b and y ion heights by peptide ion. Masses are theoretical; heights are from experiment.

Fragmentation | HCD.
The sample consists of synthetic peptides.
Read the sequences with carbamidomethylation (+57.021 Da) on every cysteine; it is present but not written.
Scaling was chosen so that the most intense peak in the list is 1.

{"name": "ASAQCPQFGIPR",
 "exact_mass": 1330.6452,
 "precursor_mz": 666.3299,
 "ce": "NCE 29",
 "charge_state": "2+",
 "mz": [159.076, 175.119, 230.114, 272.172, 358.172, 385.256, 407.732, 442.277, 487.747, 518.203, 551.777, 587.295, 589.346, 630.811, 717.404, 743.314, 814.457, 890.383, 947.404, 974.488, 1060.488, 1102.546, 1173.583],
 "I": [0.081, 0.040, 0.021, 0.487, 0.152, 0.036, 0.084, 0.176, 0.117, 0.134, 0.061, 0.035, 0.096, 0.017, 0.044, 0.014, 1.000, 0.015, 0.016, 0.387, 0.035, 0.059, 0.028],
 "ann": ["b2", "y1", "b3", "y2", "b4", "y3", "y7^2", "y4", "y8^2", "b5", "y9^2", "y10^2", "y5", "y11^2", "y6", "b7", "y7", "b8", "b9", "y8", "b10", "y9", "y10"]}

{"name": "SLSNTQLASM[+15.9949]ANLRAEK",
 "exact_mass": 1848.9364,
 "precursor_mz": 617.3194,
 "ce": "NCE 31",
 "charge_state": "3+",
 "mz": [147.113, 201.123, 288.155, 518.266, 553.785, 610.327, 674.356, 724.880, 730.421, 781.901, 801.458, 825.417, 1035.525, 1106.562, 1219.646],
 "I": [0.155, 0.396, 0.034, 0.048, 0.162, 0.218, 0.141, 0.214, 0.036, 0.136, 0.038, 1.000, 0.097, 0.131, 0.091],
 "ann": ["y1", "b2", "b3", "y9^2", "y10^2", "y11^2", "y12^2", "y13^2", "y6", "y14^2", "y7", "y15^2", "y9", "y10", "y11"]}

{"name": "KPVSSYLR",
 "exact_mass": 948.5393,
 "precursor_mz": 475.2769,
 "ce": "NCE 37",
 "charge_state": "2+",
 "mz": [175.119, 226.155, 288.203, 325.223, 411.229, 412.255, 451.266, 499.287, 538.298, 625.330, 662.351, 724.399, 775.435, 821.452],
 "I": [0.211, 0.058, 0.023, 0.025, 0.100, 0.006, 0.025, 0.003, 0.087, 0.732, 0.013, 0.457, 0.005, 1.000],
 "ann": ["y1", "b2", "y2", "b3", "y7^2", "b4", "y3", "b5", "y4", "y5", "b6", "y6", "b7", "y7"]}

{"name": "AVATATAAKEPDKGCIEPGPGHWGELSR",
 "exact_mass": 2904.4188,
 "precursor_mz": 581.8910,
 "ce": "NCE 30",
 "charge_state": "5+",
 "mz": [171.113, 175.119, 242.150, 262.151, 343.198, 375.235, 398.200, 442.722, 504.278, 519.759, 548.270, 561.299, 593.958, 596.797, 632.300, 657.357, 661.318, 664.651, 707.665, 717.860, 747.378, 750.364, 774.043, 797.722, 797.875, 801.390, 826.386, 831.404, 855.083, 884.437, 888.766, 996.473, 1038.512, 1060.995, 1095.533, 1192.586, 1321.628],
 "I": [0.674, 0.079, 0.069, 0.016, 0.017, 0.061, 0.167, 0.135, 0.038, 0.165, 0.098, 0.356, 0.052, 1.000, 0.028, 0.047, 0.064, 0.198, 0.050, 0.036, 0.338, 0.130, 0.166, 0.142, 0.043, 0.032, 0.145, 0.183, 0.127, 0.041, 0.028, 0.078, 0.034, 0.028, 0.030, 0.127, 0.030],
 "ann": ["b2", "y1", "b3", "y2", "b4", "y3", "y11^3", "y7^2", "y4", "y9^2", "y10^2", "y5", "y16^3", "y11^2", "y17^3", "b8", "y12^2", "y18^3", "y19^3", "y13^2", "y6", "y20^3", "y21^3", "y22^3", "y14^2", "b24^3", "y15^2", "y23^3", "y24^3", "y7", "y25^3", "y18^2", "y9", "y19^2", "y10", "y11", "y12"]}

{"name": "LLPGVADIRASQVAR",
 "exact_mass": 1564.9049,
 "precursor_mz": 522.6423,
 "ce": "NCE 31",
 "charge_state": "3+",
 "mz": [175.119, 227.175, 324.228, 450.772, 508.286, 543.804, 593.339, 621.849, 631.352, 670.376],
 "I": [0.054, 0.094, 0.034, 0.669, 0.040, 0.159, 0.093, 0.465, 0.025, 1.000],
 "ann": ["y1", "b2", "b3", "y8^2", "y9^2", "y10^2", "y11^2", "y12^2", "y6", "y13^2"]}

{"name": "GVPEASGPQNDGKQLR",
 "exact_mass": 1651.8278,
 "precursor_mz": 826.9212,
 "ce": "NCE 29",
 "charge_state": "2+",
 "mz": [157.097, 175.119, 254.150, 288.203, 383.193, 416.262, 454.230, 528.283, 541.262, 556.794, 598.283, 600.310, 601.378, 635.829, 700.350, 716.405, 739.865, 748.876, 798.410, 830.448, 958.506, 1052.464, 1055.559, 1112.581, 1199.613, 1237.581, 1270.650, 1399.692, 1478.723, 1496.745],
 "I": [0.006, 0.021, 0.004, 0.011, 0.006, 0.017, 0.017, 0.023, 0.011, 0.029, 0.009, 0.046, 0.060, 0.092, 0.024, 0.016, 0.059, 1.000, 0.009, 0.022, 0.006, 0.005, 0.076, 0.095, 0.094, 0.003, 0.044, 0.019, 0.004, 0.031],
 "ann": ["b2", "y1", "b3", "y2", "b4", "y3", "b5", "y9^2", "b6", "y10^2", "b7", "y11^2", "y5", "y12^2", "y13^2", "y6", "b15^2", "y14^2", "y15^2", "y7", "y8", "b11", "y9", "y10", "y11", "b13", "y12", "y13", "b15", "y14"]}

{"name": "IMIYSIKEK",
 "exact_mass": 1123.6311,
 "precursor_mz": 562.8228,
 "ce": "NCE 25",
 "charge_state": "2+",
 "mz": [147.113, 245.132, 276.155, 358.216, 404.250, 440.761, 506.281, 517.334, 521.279, 604.366, 767.430, 880.514, 978.533, 1011.554],
 "I": [0.145, 0.670, 0.044, 0.146, 0.051, 0.305, 0.303, 0.040, 0.034, 0.220, 0.574, 1.000, 0.026, 0.176],
 "ann": ["y1", "b2", "y2", "b3", "y3", "y7^2", "y8^2", "y4", "b4", "y5", "y6", "y7", "b8", "y8"]}

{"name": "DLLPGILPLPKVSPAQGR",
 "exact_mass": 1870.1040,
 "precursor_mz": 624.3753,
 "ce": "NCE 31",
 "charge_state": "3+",
 "mz": [175.119, 229.118, 232.140, 264.648, 308.164, 342.202, 360.199, 421.746, 470.272, 496.277, 526.814, 528.289, 575.341, 609.361, 615.321, 631.883, 688.425, 714.389, 716.935, 756.463, 765.462, 822.004, 842.484, 939.537, 1052.621, 1149.674, 1262.758],
 "I": [0.004, 0.393, 0.004, 0.012, 0.004, 0.062, 0.005, 0.004, 0.127, 0.005, 0.013, 0.043, 0.215, 0.004, 0.063, 0.123, 0.043, 0.047, 0.139, 0.005, 1.000, 0.038, 0.011, 0.128, 0.013, 0.179, 0.006],
 "ann": ["y1", "b2", "y2", "y5^2", "y6^2", "b3", "y3", "y8^2", "y9^2", "b5", "y10^2", "y5", "y11^2", "b6", "y6", "y12^2", "y13^2", "y7", "y14^2", "b15^2", "y15^2", "y16^2", "y8", "y9", "y10", "y11", "y12"]}

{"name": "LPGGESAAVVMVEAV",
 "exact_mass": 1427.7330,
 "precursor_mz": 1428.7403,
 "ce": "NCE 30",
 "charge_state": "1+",
 "mz": [454.230, 612.299, 683.336, 782.404, 881.473, 1012.513, 1111.582, 1240.624],
 "I": [0.104, 0.273, 0.656, 1.000, 0.715, 0.370, 0.248, 0.185],
 "ann": ["b5", "b7", "b8", "b9", "b10", "b11", "b12", "b13"]}

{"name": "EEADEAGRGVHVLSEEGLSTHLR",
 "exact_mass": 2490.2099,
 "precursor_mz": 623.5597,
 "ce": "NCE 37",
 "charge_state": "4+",
 "mz": [175.119, 213.135, 259.092, 263.658, 288.203, 307.174, 392.227, 425.262, 521.270, 526.310, 564.786, 576.257, 597.327, 613.342, 621.328, 625.792, 682.334, 721.370, 725.850, 726.426, 739.392, 783.447, 854.892, 912.490, 1014.449, 1041.532, 1128.564, 1151.508, 1241.648],
 "I": [0.225, 0.103, 0.141, 0.089, 0.189, 0.168, 0.037, 0.258, 0.065, 0.316, 0.063, 0.184, 0.040, 1.000, 0.065, 0.098, 0.068, 0.092, 0.060, 0.074, 0.051, 0.354, 0.038, 0.210, 0.092, 0.171, 0.278, 0.050, 0.107],
 "ann": ["y1", "y3^2", "b2", "y4^2", "y2", "y5^2", "y7^2", "y3", "y9^2", "y4", "y10^2", "b11^2", "y16^3", "y5", "y11^2", "b12^2", "b13^2", "y20^3", "b14^2", "y6", "y13^2", "y7", "b16^2", "y8", "b10", "y9", "y10", "b11", "y11"]}